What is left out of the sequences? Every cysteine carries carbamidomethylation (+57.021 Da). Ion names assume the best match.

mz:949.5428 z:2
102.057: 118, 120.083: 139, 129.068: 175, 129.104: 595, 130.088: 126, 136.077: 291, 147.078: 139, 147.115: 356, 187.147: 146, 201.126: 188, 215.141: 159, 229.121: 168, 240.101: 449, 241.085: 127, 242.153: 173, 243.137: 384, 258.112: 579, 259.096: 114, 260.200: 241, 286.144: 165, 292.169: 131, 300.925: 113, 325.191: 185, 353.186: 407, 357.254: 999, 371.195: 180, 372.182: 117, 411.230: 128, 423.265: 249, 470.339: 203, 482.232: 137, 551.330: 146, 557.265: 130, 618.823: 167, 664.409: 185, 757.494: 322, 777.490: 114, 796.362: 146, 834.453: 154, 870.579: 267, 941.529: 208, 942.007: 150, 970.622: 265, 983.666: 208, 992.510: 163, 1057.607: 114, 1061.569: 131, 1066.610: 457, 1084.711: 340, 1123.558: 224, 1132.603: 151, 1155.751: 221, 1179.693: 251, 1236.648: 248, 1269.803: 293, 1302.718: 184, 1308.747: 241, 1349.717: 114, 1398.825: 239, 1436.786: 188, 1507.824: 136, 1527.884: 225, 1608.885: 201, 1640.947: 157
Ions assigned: 147.115: y1 +K; 260.200: y2 +L; 357.254: y3 +P; 470.339: y4 +L; 757.494: y7 +SSL; 870.579: y8 +I; 983.666: y9 +L; 1084.711: y10 +T; 1155.751: y11 +A; 1269.803: y12 +N; 1527.884: y14 +EE; 258.112: b2 +EQ; 371.195: b3 +L; 129.104: y1-H2O; 130.088: y1-NH3; 240.101: b2-H2O; 241.085: b2-NH3; 353.186: b3-H2O; 482.232: b4-H2O; 796.362: b7-H2O; 102.057: a1; 187.147: int. TL-CO; 201.126: int. IS; 215.141: int. TL; 242.153: int. QL; 243.137: int. LE; 259.096: int. EE; 372.182: int. LEE
Top candidate: EQLEENATLISSLLPLK (99%)
PTMs: none
Monoisotopic mass: 1897.0408 Da
Error: +15.9 ppm
Bond coverage: 12 of 16
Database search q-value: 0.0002
Protein: histidine kinase (RAK27_08880, A0AAW9JVW3)
Organism: Carnobacterium maltaromaticum
Precursor neutral mass: 1897.071 Da
Further peaks fit a co-eluting peptide: KYTAQEISAMILQYLK/2 at m/z 950.53, with 292.169: b2; 423.265: y3; 664.409: y5; 1066.610: y9; 1123.558: b10; 1179.693: y10; 1236.648: b11; 1308.747: y11; 1608.885: y14

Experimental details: Sample conditions: material: bacterial cells; medium: meat simulation medium; time: exponential growth phase. Proteolysis: trypsin. Mass spectrometer: Q Exactive HF-X. Fragmentation method: HCD.